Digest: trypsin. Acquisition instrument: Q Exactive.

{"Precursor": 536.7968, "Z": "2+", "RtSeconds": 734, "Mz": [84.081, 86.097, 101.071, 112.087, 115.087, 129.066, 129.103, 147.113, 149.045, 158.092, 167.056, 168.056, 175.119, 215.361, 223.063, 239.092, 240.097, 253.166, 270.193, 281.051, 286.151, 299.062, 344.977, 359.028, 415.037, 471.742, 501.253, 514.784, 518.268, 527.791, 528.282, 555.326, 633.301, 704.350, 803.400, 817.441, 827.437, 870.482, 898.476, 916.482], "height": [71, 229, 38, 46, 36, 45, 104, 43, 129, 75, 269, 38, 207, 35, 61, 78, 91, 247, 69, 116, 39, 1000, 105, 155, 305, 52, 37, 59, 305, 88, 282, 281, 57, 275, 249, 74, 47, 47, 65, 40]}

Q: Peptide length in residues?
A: 10 amino acid residues.

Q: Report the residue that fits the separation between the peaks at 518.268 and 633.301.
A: The two peaks differ by 115.033; this matches aspartate (D), residue mass 115.027.

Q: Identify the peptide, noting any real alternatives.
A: LRVADNTGAR (very high, 99%)

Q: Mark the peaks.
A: 175.12 y1+ | 518.27 y5+ | 633.30 y6+ | 803.40 y8+ | 270.19 b2+ | 555.33 b5+ | 827.44 b8+ | 898.48 b9+ | 158.09 y1-NH3+ | 286.15 y3-NH3+ | 471.74 y9-NH3++ | 253.17 b2-NH3+ | 870.48 a9+ | 527.79 precursor-H2O++ | 528.28 precursor-NH3++ | 101.07 int. GA-CO | 129.07 int. GA | 86.10 Imm-L/I | 112.09 Imm-R-NH3

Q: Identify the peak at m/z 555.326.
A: What appears at m/z 555.326 is b5+, namely the first 5 residues (LRVAD), charge 1+.

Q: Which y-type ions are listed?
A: y1, y5, y6 and y8.

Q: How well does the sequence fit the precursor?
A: The calculated value is m/z 536.7965, and the resulting error is +0.5 ppm.